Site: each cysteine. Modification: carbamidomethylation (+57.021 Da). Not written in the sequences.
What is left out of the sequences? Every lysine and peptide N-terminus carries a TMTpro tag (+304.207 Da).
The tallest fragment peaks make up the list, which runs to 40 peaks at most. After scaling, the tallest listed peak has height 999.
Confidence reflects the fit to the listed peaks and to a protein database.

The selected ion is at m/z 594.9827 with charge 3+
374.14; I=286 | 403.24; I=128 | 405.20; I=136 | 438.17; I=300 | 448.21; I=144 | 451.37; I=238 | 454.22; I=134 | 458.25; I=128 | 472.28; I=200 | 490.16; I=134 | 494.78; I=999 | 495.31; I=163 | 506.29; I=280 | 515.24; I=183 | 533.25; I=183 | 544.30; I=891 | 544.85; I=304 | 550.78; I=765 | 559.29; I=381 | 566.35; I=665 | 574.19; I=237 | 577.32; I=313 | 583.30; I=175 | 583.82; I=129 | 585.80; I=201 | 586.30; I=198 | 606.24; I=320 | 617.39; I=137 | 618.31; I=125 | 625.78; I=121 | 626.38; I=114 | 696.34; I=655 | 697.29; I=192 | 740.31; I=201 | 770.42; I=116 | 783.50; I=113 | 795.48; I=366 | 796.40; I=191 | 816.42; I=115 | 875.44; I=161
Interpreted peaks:
| m/z | ion |
|---|---|
| 405.20 | y3 |
| 494.78 | b6²⁺ |
| 515.24 | y4-H2O |
| 533.25 | y4 |
| 544.30 | b7²⁺ |
| 583.30 | y9²⁺ |
| 625.78 | b8²⁺ |
| 696.34 | y5 |
| 697.29 | y5 iso1 |
| 740.31 | b10²⁺ |
| 795.48 | y6 |
| 796.40 | y6 iso1 |
| 875.44 | b5 |
Likeliest peptide: NQAEQLVYQTER - 0.99
Modifications: only the fixed ones; Error: +1.7 ppm; Protein match: Chaperone protein DnaK (dnaK, A0A291QK95); Position in protein: 513-524; Neutral mass: 1781.926 Da

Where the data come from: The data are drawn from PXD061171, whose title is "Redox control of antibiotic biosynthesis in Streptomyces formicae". organism=Streptomyces formicae. Protease for the digest: trypsin. Note that the data were acquired on Orbitrap Eclipse with CID fragmentation. Fragment masses are of low resolution, good to about 0.5 m/z.